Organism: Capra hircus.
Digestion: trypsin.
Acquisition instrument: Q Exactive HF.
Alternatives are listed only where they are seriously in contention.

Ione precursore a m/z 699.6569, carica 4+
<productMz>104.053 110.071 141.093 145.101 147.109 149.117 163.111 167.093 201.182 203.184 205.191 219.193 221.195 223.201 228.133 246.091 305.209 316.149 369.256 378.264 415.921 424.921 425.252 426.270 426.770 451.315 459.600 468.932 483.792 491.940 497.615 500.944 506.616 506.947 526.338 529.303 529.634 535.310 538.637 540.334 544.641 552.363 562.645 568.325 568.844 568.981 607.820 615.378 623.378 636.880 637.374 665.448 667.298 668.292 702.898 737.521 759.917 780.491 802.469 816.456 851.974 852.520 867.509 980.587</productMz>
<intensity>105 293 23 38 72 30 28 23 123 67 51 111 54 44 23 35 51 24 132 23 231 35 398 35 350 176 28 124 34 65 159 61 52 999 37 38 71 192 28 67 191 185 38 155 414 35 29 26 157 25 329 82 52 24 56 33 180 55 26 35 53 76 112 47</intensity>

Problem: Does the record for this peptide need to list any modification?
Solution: Reportable modification: yes; an iTRAQ 8-plex tag on the N-terminus, an iTRAQ 8-plex tag on K1, deamidation on N2 and an iTRAQ 8-plex tag on K18.

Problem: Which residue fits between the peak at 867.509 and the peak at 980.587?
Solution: Delta = 113.078; match: leucine or isoleucine (L/I) (residue mass 113.084).

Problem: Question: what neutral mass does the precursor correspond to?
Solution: 2794.598 Da. Working: subtract the proton mass 1.00728 from the m/z, then multiply by 4.

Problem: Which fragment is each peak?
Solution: b9+++ (506.947) | b6++ (568.844) | b7+++ (425.252) | b2++ (426.770) | b7++ (637.374) | immonium H (110.071) | b10+++ (544.641) | y2 (552.363) | b9++ (759.917) | y1 (451.315) | b11+++ (568.325) | b1++ (369.256) | b8+++ (468.932) | y5 (867.509) | immonium M (104.053) | y3 (665.448) | b5++ (540.334) | b8++ (702.898) | b11++ (851.974) | intact tag (305.209) | y6 (980.587) | b10++ (816.456) | int(MN) (246.091) | b4++ (483.792) | int(LSD) (316.149) | int(NI) (228.133)

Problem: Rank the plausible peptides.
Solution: (itraq8)-K(itraq8)N(deam)GGLGHMNIALLSDLTK(itraq8)
P(correct): 99%